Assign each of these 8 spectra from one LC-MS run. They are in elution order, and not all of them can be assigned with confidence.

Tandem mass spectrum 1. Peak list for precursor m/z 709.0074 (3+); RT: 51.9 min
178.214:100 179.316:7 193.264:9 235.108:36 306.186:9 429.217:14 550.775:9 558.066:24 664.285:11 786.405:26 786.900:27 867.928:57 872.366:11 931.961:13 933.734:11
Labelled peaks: none made
Possible peptides: unidentified

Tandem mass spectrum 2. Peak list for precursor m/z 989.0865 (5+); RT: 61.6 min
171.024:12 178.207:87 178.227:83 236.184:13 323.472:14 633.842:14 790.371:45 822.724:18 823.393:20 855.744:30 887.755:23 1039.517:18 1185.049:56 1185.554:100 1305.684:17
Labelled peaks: none made
Possible peptides: no confident match

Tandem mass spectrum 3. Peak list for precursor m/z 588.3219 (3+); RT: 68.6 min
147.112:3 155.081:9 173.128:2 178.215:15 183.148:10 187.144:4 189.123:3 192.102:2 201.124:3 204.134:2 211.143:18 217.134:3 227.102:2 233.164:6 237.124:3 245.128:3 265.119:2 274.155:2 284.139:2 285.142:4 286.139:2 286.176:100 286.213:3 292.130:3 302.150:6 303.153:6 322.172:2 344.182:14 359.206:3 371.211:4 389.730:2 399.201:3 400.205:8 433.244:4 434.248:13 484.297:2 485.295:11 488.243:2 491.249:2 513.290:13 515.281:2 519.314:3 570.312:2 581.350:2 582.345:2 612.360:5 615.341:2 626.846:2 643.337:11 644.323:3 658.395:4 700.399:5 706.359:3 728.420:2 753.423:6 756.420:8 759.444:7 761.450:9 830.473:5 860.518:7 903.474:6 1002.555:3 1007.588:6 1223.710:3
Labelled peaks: none made
Possible peptides: unidentified

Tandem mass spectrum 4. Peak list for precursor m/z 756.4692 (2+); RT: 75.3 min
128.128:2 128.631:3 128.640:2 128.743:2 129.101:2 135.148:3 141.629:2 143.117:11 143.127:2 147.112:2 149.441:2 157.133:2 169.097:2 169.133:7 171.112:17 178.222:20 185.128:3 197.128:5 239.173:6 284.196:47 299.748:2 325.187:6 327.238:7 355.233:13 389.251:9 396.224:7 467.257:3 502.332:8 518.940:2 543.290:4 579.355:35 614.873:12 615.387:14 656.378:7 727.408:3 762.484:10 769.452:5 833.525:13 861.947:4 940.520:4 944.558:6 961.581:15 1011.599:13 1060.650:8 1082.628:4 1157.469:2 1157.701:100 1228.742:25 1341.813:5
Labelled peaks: none made
Possible peptides: not identified

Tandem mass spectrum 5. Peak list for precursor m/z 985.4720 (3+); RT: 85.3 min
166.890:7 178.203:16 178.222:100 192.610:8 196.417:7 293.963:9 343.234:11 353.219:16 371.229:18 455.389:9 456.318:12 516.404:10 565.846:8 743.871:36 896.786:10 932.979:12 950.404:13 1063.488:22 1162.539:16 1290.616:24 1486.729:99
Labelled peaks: none made
Possible peptides: unidentified

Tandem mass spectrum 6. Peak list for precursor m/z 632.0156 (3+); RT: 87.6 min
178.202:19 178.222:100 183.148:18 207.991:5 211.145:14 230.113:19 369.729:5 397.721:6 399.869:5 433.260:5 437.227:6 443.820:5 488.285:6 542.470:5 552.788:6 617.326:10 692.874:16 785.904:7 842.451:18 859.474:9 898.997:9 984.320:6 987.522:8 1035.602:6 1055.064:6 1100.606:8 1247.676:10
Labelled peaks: none made
Possible peptides: no confident match

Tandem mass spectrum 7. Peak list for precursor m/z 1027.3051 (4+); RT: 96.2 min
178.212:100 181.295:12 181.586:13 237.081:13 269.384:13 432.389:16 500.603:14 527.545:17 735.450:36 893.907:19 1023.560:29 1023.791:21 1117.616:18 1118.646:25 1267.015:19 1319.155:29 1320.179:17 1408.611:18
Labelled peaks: none made
Possible peptides: unknown

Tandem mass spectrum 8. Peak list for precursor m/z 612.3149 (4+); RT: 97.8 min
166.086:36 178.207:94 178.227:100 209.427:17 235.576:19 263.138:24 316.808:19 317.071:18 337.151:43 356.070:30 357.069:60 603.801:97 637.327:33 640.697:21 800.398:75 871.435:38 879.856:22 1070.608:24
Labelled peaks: none made
Possible peptides: unknown

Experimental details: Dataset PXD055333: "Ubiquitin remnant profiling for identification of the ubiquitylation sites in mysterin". Material from Homo sapiens was analysed. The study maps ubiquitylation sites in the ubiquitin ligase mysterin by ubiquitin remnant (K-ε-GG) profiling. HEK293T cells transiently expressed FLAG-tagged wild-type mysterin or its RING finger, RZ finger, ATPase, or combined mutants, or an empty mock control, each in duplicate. Experimental condition: strain: HEK293T; material: cells; genotype: mysterin wild type overexpression; extract: K-ε-GG ubiquitin remnant peptide enrichment. Proteolytic enzyme: trypsin. Fragmentation by HCD; spectra measured on Orbitrap Fusion Lumos.